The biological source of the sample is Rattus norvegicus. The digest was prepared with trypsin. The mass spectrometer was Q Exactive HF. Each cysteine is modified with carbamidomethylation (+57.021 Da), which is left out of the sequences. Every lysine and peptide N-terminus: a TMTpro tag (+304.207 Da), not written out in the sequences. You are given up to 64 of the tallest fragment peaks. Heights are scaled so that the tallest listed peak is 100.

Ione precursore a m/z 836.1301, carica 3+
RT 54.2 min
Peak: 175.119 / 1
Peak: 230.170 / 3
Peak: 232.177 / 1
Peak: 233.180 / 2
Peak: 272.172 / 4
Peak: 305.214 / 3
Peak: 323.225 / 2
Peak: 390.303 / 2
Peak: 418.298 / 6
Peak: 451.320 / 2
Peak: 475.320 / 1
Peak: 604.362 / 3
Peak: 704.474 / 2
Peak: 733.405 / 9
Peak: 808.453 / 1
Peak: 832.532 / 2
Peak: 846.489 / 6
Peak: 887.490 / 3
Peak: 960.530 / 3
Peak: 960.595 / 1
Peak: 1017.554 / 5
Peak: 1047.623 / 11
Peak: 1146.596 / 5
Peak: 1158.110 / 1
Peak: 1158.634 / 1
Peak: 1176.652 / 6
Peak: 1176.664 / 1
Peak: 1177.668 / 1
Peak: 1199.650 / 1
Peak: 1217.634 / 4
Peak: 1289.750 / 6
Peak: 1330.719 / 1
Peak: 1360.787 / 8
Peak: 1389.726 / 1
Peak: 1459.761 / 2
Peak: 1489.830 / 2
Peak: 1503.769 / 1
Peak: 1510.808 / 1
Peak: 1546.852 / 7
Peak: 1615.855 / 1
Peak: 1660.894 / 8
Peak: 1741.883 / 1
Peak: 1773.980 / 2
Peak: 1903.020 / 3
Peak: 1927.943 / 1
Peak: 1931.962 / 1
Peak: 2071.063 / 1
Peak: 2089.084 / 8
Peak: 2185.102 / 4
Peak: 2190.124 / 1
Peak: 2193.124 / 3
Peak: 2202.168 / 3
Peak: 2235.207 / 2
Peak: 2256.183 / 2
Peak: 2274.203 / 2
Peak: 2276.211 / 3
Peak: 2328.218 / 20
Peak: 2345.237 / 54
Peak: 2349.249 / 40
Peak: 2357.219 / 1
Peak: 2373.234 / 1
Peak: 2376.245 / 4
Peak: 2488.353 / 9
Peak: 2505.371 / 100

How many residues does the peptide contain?
It contains 17 residues.

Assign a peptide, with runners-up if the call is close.
LGEEINGEALESQQKPR - 99%

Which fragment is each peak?
y1: 175.12
y2: 272.17
intact tag: 305.21
a1: 390.30
b1: 418.30
b2: 475.32
b3: 604.36
y3: 704.47
b4: 733.41
y4: 832.53
b5: 846.49
y13²⁺: 887.49
b6: 960.53
y5: 960.60
b7: 1017.55
y6: 1047.62
b8: 1146.60
y7: 1176.66
y7 iso1: 1177.67
b9: 1217.63
y8: 1289.75
b10: 1330.72
y9: 1360.79
b11: 1459.76
y10: 1489.83
y11: 1546.85
y12: 1660.89
y13: 1773.98
y14: 1903.02
y16-H2O: 2071.06
y16: 2089.08
b15: 2235.21